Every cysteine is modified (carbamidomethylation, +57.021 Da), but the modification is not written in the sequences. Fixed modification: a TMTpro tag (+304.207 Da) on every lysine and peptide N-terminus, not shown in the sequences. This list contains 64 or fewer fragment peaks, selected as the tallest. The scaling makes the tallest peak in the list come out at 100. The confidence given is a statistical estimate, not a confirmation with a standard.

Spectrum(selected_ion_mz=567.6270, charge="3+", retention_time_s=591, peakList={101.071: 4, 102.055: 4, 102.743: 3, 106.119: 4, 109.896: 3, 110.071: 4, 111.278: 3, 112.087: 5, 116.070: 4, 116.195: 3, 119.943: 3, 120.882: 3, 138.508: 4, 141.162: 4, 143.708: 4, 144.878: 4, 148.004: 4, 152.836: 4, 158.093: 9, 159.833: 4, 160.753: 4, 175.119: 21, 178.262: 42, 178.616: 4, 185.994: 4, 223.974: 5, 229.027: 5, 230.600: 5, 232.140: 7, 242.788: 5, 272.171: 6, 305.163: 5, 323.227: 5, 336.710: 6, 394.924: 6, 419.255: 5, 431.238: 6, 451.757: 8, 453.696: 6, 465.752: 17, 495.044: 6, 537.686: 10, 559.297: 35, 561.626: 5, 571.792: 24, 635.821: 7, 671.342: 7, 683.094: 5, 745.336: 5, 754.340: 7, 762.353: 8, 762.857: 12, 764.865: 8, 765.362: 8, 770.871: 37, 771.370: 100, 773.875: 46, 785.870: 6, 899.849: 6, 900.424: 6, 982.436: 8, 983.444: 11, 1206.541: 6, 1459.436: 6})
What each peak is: y_1 +R = 175.12; y_2 +G = 232.14; y_4 +AQ = 431.24; y_5 +Q = 559.30; y_7 +PD = 771.37; y_8 +E = 900.42; b_2 +GG = 419.26; b_4++ +PR = 336.71; b_6++ +EE = 465.75; b_8++ +PD = 571.79; b_9++ +Q = 635.82; b_10++ +A = 671.34; y_1-NH3 = 158.09; y_7-NH3 = 754.34; precursor-H2O+++ = 561.63; Imm-Q = 101.07; Imm-E = 102.06; Imm-R-NH3 = 112.09
Peptide: GGPREEPDQAQGR (99%)
Chemical formula: C63[13C]7H114N22[15N]2O25; Bonds covered: 9 of 12; From protein: Unconventional myosin-XVIIIa (Myo18a, A0A4Y5WWJ7); Residues: 2039-2051; Organism: Mus musculus; Precursor neutral mass: 1699.859 Da; Order taken from the database: G1-G2, P3-R4, P7-D8

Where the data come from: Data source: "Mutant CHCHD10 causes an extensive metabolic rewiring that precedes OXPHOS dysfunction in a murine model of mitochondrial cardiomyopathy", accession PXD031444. The biological material was derived from Mus musculus. Proteins were subjected to digestion with trypsin. MS instrument: Orbitrap Fusion Lumos | fragmentation: HCD.